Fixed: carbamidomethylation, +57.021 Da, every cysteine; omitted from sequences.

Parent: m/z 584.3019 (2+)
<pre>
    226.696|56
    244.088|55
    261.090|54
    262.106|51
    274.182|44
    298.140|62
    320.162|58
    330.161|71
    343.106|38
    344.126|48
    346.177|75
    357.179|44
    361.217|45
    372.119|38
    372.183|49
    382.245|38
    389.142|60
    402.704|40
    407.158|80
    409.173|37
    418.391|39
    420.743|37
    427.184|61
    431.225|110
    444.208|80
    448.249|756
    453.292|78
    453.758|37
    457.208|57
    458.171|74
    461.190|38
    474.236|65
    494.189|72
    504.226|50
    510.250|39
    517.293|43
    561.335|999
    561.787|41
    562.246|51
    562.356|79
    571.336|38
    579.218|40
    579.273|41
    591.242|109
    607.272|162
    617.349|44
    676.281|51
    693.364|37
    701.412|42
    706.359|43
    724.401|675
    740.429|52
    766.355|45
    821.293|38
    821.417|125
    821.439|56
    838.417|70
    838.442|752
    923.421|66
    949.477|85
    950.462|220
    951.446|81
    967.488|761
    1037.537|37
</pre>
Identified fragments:
b3: 330.161
internal-LEN: 357.179
y3: 361.217
internal-ENY: 407.158
b4-NH3: 427.184
y4-NH3: 431.225
b4: 444.208
y4: 448.249
y5: 561.335
a5: 579.273
b5: 607.272
y6: 724.401
y7-NH3: 821.417
y7: 838.442
y8-H2O: 949.477
y8-NH3: 950.462
y8: 967.488
Interpretation: SLENYISSVR
ID confidence: very strong
Modifications: none; Molecular formula: C50H82N14O18; Theoretical neutral mass: 1166.5932 Da; Precursor mass error: -3.3 ppm; Bond coverage: 6 of 9; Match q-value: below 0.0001; Source protein: Peroxisomal membrane protein PEX16 (pex16, O94516); Position in protein: 353-362; Protein's organism: Schizosaccharomyces pombe; Precursor neutral mass: 1166.589 Da; Order not shown by the fragments: S1-L2, S8-R10

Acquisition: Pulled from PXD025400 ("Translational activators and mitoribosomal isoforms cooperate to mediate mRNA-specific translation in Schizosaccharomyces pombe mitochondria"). The sample was prepared from Schizosaccharomyces pombe 927. Experimental condition: material: mitochondria; extract: anti-cMyc immunoprecipitate. Protease: trypsin. Data acquired on timsTOF Pro.